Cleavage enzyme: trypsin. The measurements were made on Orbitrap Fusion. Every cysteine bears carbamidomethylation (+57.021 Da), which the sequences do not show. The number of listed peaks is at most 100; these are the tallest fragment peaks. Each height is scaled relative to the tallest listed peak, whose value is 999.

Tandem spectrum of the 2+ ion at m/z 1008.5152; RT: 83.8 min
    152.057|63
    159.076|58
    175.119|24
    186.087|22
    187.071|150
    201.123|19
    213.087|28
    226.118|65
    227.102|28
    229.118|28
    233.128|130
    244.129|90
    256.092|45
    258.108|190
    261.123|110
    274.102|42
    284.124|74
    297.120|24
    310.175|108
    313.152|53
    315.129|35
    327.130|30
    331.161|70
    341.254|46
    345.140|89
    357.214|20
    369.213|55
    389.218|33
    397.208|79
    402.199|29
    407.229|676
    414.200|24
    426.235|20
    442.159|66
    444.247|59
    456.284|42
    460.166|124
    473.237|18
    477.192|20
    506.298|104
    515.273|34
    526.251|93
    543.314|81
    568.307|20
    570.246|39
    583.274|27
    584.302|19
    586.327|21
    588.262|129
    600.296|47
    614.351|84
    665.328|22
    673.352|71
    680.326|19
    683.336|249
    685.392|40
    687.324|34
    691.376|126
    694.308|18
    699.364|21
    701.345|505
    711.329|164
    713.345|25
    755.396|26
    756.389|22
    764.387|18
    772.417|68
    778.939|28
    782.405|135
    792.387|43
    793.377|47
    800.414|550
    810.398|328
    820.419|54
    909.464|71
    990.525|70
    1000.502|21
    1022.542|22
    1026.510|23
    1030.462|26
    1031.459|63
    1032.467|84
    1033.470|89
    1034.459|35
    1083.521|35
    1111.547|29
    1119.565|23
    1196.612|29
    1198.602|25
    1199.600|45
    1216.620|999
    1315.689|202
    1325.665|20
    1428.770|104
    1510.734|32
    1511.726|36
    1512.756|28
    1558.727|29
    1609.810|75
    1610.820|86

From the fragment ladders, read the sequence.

The precursor's neutral mass is 2015.016 Da, given m/z 1008.5152 and charge 2+.

y-ion series, C-terminus onward, starting at 19.018 (water plus a proton):
y2 310.175: +291.157 = maybe K + Y; order not shown
y3 407.229: +97.054 = P
y4 506.298: +99.069 = V
y6 691.376: +185.078 = maybe A + N, or G + Q; order not shown
y7 820.419: +129.043 = E
y9 990.525: +170.106 = maybe A + V, or G + L/I; order not shown
y10 1119.565: +129.040 = E
y11 1216.620: +97.055 = P
y12 1315.689: +99.069 = V
y13 1428.770: +113.081 = L/I
Difference between MH+ and the last y ion: 587.25 = unidentified residues

Start at 1.007 (a proton) and follow the b series from the N-terminus:
b 187.071: +186.064 = maybe W, or A + D, or E + G; order not shown
b 258.108: +71.037 = A
b 345.140: +87.032 = S
b 460.166: +115.026 = D
b 588.262: +128.096 = K
b 701.345: +113.083 = L/I
b 800.414: +99.069 = V
b 1026.510: +226.096 = maybe E + P; order not shown
b 1083.521: +57.011 = G
b 1196.612: +113.091 = L/I
b 1325.665: +129.053 = E
b 1510.734: +185.069 = maybe A + N, or G + Q; order not shown
b 1609.810: +99.076 = V
Last b -> MH+ - H2O (whole peptide): 388.20 = unidentified residues

These steps get as far as {186.064}ASDKLVPEGLE{185.069}VP{291.157}, leaving the gaps open. Mass does not tell L from I, so L stands for either.

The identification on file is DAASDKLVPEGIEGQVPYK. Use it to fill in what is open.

Gap 186.064 -> DA (186.064)
Gap 185.069 -> GQ (185.080)
Gap 291.157 -> YK (291.158)
Calculated mass 2015.021 Da; observed 2015.016 Da.

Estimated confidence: 99%
Fragment annotation:
y11	1216.620
y3	407.229
b8	800.414
b7	701.345
b7-H2O	683.336
y12	1315.689
b3	258.108
b2	187.071
b8-H2O	782.405
int PY-CO	233.128
b6	588.262
y6	691.376
b5	460.166
int PY	261.123
y2	310.175
y13	1428.770
y4	506.298
int PEGIE	526.251
int DK	244.129
b4	345.140
b16+i	1610.820
int PEGI	397.208
b16	1609.810
int PEG	284.124
a7	673.352
y9	990.525
int SDK	331.161
a8	772.417
b5-H2O	442.159
int SDKL	444.247
a2	159.076
y7	820.419
int SDK-H2O	313.152
y11-NH3²⁺	600.296
int KLV	341.254
y11-NH3	1199.600
int ASD-H2O	256.092
int DKLV	456.284
int ASD	274.102
b6-H2O	570.246
b15+i	1511.726
int EGQ	315.129
b11	1083.521
y3-H2O	389.218
b15	1510.734
b4-H2O	327.130
int ASDK	402.199
b12	1196.612
int PE	227.102
y14²⁺	778.939
int PEGIEG	583.274
y11-H2O	1198.602
int EGQV	414.200
int EGQ-H2O	297.120
y10	1119.565
b10	1026.510
int GQ	186.087
int DKL	357.214
b13	1325.665